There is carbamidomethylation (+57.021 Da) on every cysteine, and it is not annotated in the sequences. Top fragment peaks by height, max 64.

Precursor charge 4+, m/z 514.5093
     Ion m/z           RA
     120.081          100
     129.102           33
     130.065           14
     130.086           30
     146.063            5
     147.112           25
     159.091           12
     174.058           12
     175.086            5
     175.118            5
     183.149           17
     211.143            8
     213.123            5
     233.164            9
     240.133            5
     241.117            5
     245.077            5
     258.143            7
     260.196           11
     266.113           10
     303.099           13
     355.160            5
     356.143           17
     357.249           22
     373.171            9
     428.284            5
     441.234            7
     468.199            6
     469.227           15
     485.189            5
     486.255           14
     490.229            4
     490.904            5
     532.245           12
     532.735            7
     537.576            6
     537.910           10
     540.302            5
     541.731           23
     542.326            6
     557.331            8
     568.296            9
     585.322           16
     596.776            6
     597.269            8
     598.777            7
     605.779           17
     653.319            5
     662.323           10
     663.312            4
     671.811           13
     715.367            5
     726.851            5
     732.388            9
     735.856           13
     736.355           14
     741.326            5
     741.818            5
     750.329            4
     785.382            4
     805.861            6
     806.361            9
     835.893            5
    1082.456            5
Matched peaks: 147.112 [y(1) +K], 260.196 [y(2) +L], 357.249 [y(3) +P], 428.284 [y(4) +A], 542.326 [y(5) +N], 355.160 [y(6)^2+ +E[Cation:Ca]], 806.361 [y(7) +P], 532.245 [y(9)^2+ +WA], 605.779 [y(10)^2+ +F], 662.323 [y(11)^2+ +I], 735.856 [y(12)^2+ +F], 785.382 [y(13)^2+ +V], 258.143 [b(2) +KE], 373.171 [b(3) +D], 486.255 [b(4) +L], 585.322 [b(5) +V], 732.388 [b(6) +F], 129.102 [y(1)-18], 130.086 [y(1)-17], 596.776 [y(10)-18^2+], 597.269 [y(10)-17^2+], 653.319 [y(11)-18^2+], 726.851 [y(12)-18^2+], 240.133 [b(2)-18], 241.117 [b(2)-17], 356.143 [b(3)-17], 469.227 [b(4)-17], 568.296 [b(5)-17], 715.367 [b(6)-17], 805.861 [b(13)-17^2+], 557.331 [a(5)], 183.149 [int. PL-28], 211.143 [int. PL], 245.077 [int. ED], 120.081 [F immonium], 159.091 [W immonium], 736.355 [y(12)^2+ 13C]
Ranked matches:
  KEDLVFIFWAPENAPLK plus a calcium ion in place of two protons (+37.947 Da), site not determined, probability 0.90
Protein: Cofilin-1 (Cfl1, P18760); Protein positions: 96-112

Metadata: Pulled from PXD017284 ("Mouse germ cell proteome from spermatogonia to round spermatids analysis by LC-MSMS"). The material is from Mus musculus. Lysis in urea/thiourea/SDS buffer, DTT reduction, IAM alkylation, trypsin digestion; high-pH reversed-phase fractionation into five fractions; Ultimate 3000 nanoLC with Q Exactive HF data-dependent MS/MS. Experimental condition: material: male germ cells; fraction: fraction 4. The digestion used trypsin. Instrument = Q Exactive HF; fragmentation = HCD.